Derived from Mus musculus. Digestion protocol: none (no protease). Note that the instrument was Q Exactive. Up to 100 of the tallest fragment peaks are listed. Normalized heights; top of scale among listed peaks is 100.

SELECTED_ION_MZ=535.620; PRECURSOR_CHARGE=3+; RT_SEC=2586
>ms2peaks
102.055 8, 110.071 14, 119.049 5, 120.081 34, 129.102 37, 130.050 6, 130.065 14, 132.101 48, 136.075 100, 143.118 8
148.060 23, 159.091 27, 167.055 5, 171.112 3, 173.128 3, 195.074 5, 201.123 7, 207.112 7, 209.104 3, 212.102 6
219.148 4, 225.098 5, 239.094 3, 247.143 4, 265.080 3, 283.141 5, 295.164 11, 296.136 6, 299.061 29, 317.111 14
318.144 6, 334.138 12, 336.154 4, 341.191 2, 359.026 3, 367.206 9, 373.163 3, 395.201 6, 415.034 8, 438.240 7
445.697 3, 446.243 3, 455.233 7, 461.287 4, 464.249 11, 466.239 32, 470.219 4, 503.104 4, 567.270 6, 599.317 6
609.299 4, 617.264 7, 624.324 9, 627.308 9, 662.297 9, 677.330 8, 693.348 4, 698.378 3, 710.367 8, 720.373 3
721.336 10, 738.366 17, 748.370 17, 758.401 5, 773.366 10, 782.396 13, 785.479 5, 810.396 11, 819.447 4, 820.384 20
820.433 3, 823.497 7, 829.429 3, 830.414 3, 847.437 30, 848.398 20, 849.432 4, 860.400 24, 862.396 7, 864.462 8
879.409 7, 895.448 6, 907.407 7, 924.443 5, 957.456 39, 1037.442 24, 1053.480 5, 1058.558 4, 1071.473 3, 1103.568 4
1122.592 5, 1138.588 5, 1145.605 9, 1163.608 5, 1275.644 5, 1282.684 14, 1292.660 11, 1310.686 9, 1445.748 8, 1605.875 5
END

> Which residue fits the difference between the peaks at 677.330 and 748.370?
The residue matching the gap of 71.040 is alanine (A), residue mass 71.037.

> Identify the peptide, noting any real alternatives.
GISHAPNAVKTSFYL
Match probability: 99%

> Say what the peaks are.
m/z 136.075: imm. Y
m/z 132.101: y1
m/z 120.081: imm. F
m/z 466.239: b5
m/z 847.437: b9
m/z 748.370: b8
m/z 110.071: imm. H
m/z 1282.684: a13
m/z 464.249: internal KTSF
m/z 295.164: y2
m/z 1292.660: b13-18
m/z 1310.686: b13
m/z 1145.605: b12-18
m/z 367.206: a4
m/z 677.330: b7
m/z 143.118: a2
m/z 438.240: a5
m/z 395.201: b4
m/z 296.136: internal SHA
m/z 318.144: internal TSF-18
m/z 758.401: y6
m/z 1163.608: b12
m/z 819.447: a9
m/z 336.154: internal TSF
m/z 1058.558: b11-18
m/z 171.112: b2
m/z 830.414: b9-17
m/z 720.373: a8
m/z 829.429: b9-18

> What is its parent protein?
Gamma-glutamyl hydrolase (Ggh, Q9Z0L8), residues 256 to 270.